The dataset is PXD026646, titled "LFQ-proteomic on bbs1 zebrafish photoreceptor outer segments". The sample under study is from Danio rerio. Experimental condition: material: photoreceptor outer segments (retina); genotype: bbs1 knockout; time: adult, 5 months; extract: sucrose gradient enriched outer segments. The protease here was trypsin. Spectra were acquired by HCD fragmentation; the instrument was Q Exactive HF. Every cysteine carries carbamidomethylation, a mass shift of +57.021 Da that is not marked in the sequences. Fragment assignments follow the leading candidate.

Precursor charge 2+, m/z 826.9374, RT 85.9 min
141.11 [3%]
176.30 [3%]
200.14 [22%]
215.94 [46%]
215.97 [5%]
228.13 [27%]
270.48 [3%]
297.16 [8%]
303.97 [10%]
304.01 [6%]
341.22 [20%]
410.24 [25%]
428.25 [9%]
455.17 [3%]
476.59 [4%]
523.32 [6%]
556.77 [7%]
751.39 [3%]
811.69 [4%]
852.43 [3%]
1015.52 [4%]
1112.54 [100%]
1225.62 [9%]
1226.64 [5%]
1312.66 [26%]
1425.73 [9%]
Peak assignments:
- 200.14: a2
- 228.13: b2
- 341.22: b3
- 410.24: b4-H2O
- 428.25: b4
- 523.32: b5-H2O
- 556.77: y10^2+
- 751.39: y7
- 852.43: y8
- 1112.54: y10
- 1225.62: y11
- 1312.66: y12
- 1425.73: y13
What it could be:
  NLISLPYTTATATMR (fairly confident)
Modifications: none
Formula: C72H121N19O23S
Calculated monoisotopic mass: 1651.8603 Da
Cleavages seen: 6 of 14